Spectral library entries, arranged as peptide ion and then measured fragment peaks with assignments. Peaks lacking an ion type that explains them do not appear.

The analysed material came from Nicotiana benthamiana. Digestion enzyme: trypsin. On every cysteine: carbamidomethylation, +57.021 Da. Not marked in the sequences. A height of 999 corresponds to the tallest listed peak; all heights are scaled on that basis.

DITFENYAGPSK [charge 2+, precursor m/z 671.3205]
331.202	82	y3
459.252	354	y5
622.325	83	y6
662.823	326	parent-17^2
702.318	155	b6-18
720.333	141	b6
736.370	249	y7
865.403	999	y8
883.378	156	b7
1012.472	361	y9
1113.529	261	y10
Certainty: 99%

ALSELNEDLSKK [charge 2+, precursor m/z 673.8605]
272.157	58	b3
383.192	33	b4-18
590.348	42	y5
629.334	15	y11-18^2
638.348	52	y11^2
665.358	76	parent-17^2
833.430	370	y7
872.399	52	b8
929.496	55	y8-17
946.519	208	y8
1075.575	34	y9
1145.575	22	y10-17
1162.591	356	y10
1346.717	999	parent
Certainty: 99%

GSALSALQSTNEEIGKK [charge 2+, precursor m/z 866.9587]
385.244	83	int. LSAL
416.210	148	b5
429.197	73	int. EEIG
445.315	152	y4
451.227	58	y8-17^2
487.247	313	b6
574.361	189	y5
582.324	116	b7-18
600.340	52	b7
702.872	97	y13^2
786.425	103	y15-17^2
858.452	211	parent-17^2
918.486	107	y8
1005.525	747	y9
1115.566	196	y10-18
1133.581	490	y10
1317.696	154	y12
1404.722	148	y13
1517.806	217	y14
1732.896	999	parent
Certainty: 99%

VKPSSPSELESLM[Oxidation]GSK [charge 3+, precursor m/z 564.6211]
289.671	37	b6-18^2
291.162	31	y3
398.199	31	b8-17^2
406.706	113	b8^2
438.197	60	y4
440.721	34	y8^2
463.252	50	b9^2
496.735	31	y9-17^2
551.289	39	y5
558.620	65	parent-18^3
558.947	110	parent-17^3
562.784	40	b11-17^2
571.295	77	b11^2
588.785	29	y11-17^2
597.296	56	y11^2
627.834	24	b12^2
638.312	337	y6
683.372	76	b7
692.844	28	b13-17^2
723.846	41	y14-18^2
724.346	72	y14-17^2
732.849	209	y14^2
767.357	445	y7
812.408	200	b8
925.489	87	b9
991.469	28	y9-18
1054.539	199	b10
1691.854	999	parent
Certainty: 99%